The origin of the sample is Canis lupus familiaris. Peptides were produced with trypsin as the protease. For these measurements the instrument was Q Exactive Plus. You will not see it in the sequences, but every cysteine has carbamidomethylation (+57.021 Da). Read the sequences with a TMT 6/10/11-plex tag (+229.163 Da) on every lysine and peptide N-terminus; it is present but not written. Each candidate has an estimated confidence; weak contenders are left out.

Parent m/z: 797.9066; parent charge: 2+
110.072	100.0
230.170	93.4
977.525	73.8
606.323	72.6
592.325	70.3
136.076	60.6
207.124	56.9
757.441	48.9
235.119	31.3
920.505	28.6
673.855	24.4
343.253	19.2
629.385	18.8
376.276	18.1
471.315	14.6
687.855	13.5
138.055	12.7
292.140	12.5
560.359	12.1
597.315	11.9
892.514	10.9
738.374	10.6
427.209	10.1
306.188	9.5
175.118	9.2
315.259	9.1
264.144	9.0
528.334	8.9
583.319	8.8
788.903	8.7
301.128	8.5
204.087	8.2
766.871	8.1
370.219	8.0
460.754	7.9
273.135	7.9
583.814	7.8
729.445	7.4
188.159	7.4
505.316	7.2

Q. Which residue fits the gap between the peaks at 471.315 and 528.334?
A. The residue mass of glycine (G) is 57.021, which matches the gap of 57.019.

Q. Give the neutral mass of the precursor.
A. With 1.00728 as the proton mass, (m/z − 1.00728) × 2 = 1593.799 Da.

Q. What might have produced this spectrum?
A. LQGTQYGPHYTT, probability 99%

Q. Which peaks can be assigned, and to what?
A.
110.072: Imm-H
230.170: cleaved tag
977.525: b7
606.323: b9^2
136.076: Imm-Y
207.124: int PH-CO
757.441: b5
235.119: int PH
920.505: b6
343.253: b1
629.385: b4
471.315: b2
687.855: b10^2
292.140: int GPH
597.315: b9-H2O^2
892.514: a6
738.374: b11^2
315.259: a1
528.334: b3
788.903: precursor-H2O^2
301.128: int HY
273.135: int HY-CO
729.445: a5

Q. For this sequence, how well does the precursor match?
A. Theory gives m/z 797.9068; the error is then -0.2 ppm.

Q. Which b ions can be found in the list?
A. b1, b2, b3, b4, b5, b6, b7, b9, b10 and b11.